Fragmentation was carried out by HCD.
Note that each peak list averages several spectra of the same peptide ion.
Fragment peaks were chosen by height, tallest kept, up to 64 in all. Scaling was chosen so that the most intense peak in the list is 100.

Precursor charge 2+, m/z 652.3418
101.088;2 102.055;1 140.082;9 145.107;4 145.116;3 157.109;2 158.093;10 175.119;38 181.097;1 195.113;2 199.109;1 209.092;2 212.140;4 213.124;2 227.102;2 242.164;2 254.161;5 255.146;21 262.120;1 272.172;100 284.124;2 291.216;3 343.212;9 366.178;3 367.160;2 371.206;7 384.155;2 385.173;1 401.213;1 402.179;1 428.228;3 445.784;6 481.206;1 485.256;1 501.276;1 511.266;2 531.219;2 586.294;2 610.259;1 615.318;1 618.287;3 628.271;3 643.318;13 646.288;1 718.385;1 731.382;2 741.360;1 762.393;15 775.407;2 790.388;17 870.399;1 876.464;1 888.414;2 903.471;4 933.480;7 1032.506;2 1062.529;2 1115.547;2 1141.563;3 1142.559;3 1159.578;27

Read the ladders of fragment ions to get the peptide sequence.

The precursor appears at m/z 652.3418 with charge 2+; its neutral mass is 1302.669 Da.

y ladder, starting at 19.018 for water plus a proton, read from the C-terminus:
y1 175.119: +156.101 = R
y2 272.172: +97.053 = P
y3 401.213: +129.041 = E
y ion 718.385: +317.172 = residues left unassigned
y ion 775.407: +57.022 = G
y ion 876.464: +101.057 = T
y ion 933.480: +57.016 = G
y ion 1062.529: +129.049 = E
Going from the last y ion to the whole peptide (MH+): 241.15 = P with the terminal +144.10

b ions in order from the N-terminus, measured from a proton (1.007):
b1 242.164: +241.157 = P with the terminal +144.10
b2 371.206: +129.042 = E
b3 428.228: +57.022 = G
b5 586.294: +158.066 = tentatively A + S, or G + T, order unknown
b6 643.318: +57.024 = G
b7 790.388: +147.070 = F
b8 903.471: +113.083 = L/I
b9 1032.506: +129.035 = E
Last b ion to whole peptide (MH+, less water): 253.16 = tentatively P + R, order unknown

For the matched peptide, [iTRAQ4plex]-PEGTGGFIEPR, the calculated mass is 1302.669 Da. The ladders do not distinguish L from I.

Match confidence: almost certain
Assigned peaks: 175.119: y1+ +R | 272.172: y2+ +P | 401.213: y3+ +E | 718.385: y6+ +GFI | 775.407: y7+ +G | 876.464: y8+ +T | 933.480: y9+ +G | 1062.529: y10+ +E | 242.164: b1+ +[iTRAQ4plex]-P | 371.206: b2+ +E | 428.228: b3+ +G | 586.294: b5+ +TG | 643.318: b6+ +G | 790.388: b7+ +F | 903.471: b8+ +I | 1032.506: b9+ +E | 157.109: y1-H2O+ | 158.093: y1-NH3+ | 254.161: y2-H2O+ | 255.146: y2-NH3+ | 511.266: b4-H2O+ | 343.212: a2+ | 615.318: a6+ | 762.393: a7+ | 199.109: EP-CO internal | 209.092: EP-H2O internal | 227.102: EP internal | 262.120: GGF internal | 102.055: Imm-E | 145.107: intact tag